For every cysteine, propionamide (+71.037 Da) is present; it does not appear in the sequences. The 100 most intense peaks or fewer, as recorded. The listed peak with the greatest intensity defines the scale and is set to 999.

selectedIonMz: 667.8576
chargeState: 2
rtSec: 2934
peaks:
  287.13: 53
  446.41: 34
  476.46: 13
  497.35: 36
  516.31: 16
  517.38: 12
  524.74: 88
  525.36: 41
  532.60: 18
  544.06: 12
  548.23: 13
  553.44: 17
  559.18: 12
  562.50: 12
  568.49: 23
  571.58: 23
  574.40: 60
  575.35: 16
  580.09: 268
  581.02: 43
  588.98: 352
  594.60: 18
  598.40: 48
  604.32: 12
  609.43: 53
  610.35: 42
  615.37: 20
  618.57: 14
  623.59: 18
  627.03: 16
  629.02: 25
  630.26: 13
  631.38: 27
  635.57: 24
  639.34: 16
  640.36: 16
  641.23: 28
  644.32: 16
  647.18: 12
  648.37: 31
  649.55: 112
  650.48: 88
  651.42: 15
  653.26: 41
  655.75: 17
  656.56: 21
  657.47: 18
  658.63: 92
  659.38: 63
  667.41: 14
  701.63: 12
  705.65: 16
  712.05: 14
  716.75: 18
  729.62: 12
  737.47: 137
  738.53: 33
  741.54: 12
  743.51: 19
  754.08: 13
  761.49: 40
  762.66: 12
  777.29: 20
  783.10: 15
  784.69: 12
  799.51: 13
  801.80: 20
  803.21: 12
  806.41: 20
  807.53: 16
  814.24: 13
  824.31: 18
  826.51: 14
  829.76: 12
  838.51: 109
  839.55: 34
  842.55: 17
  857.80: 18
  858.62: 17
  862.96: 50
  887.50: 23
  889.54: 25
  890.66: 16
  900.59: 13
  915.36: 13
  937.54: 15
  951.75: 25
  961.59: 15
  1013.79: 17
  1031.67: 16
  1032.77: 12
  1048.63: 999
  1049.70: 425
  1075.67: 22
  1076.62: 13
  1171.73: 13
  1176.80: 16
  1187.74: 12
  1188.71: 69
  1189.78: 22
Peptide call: SAQPLTYQWIK
Confidence in the match: 99%
Modified residues: none | Chemical formula: C63H95N15O17 | Theoretical neutral mass: 1333.7030 Da | Mass error: -1.8 ppm | Explained intensity: 65% | Bond coverage: 8 of 10 | Observed mass: 1333.701 Da
Matched peaks: {"287.13": "b(3)", "446.41": "y(3)", "497.35": "b(5)", "524.74": "y(8)++", "574.40": "y(4)", "575.35": "y(4) M+1", "580.09": "y(9)-H2O++", "588.98": "y(9)++", "598.40": "b(6)", "658.63": "prec-H2O++", "737.47": "y(5)", "738.53": "y(5) M+1", "761.49": "b(7)", "762.66": "b(7) M+1", "838.51": "y(6)", "839.55": "y(6) M+1", "889.54": "b(8)", "890.66": "b(8) M+1", "1048.63": "y(8)", "1049.70": "y(8) M+1", "1075.67": "b(9)", "1076.62": "b(9) M+1", "1188.71": "b(10)", "1189.78": "b(10) M+1"}

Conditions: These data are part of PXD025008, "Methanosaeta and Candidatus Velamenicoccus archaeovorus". Experimental condition: run type: fraction series; organism: Methanosaeta and Candidatus Velamenicoccus archaeovorus (enrichment culture); material: cells; medium: methanogenic medium with limonene as carbon source; fraction: gel slice 01. Peptides were generated by digestion with trypsin. Fragmentation by CID; spectra measured on LTQ Orbitrap Velos. The fragment scans are low resolution (about ±0.5 m/z).